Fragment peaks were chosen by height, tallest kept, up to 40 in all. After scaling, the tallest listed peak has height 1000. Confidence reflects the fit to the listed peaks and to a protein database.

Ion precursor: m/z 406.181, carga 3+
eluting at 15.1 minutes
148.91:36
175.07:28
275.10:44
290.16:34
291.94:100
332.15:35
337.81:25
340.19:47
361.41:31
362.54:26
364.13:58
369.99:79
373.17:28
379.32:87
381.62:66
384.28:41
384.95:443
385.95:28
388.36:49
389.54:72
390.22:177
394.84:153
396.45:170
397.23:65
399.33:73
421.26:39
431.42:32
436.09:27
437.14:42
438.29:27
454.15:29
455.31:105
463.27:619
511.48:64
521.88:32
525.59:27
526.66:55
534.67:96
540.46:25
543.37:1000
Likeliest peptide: MC[Carbamidomethyl]FVNKM[Oxidation]DR 0.99
Modified residues: carbamidomethylation on C2 and oxidation on M7
Intensity explained: 48%
Backbone bonds with an ion: 5 of 8
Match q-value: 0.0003
Observed mass: 1215.521 Da
Peak annotations: {"175.07": "y1+", "290.16": "y2+", "437.14": "y3+", "463.27": "y7++", "543.37": "y8++", "291.94": "b2+", "455.31": "b7-H2O++", "534.67": "y8-H2O++ or y8-NH3++"}

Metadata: The sample is from Akkermansia muciniphila ATCC BAA-835. Conditions of this sample: strain: Muc T (ATCC BAA-835); material: cells; genotype: wild type; medium: basal medium with 0.5% purified mucin; time: 15 h. Cleavage enzyme: trypsin. Which instrument and fragmentation? LTQ Orbitrap and CID. Fragments were measured at unit resolution, so match them within 0.5 m/z.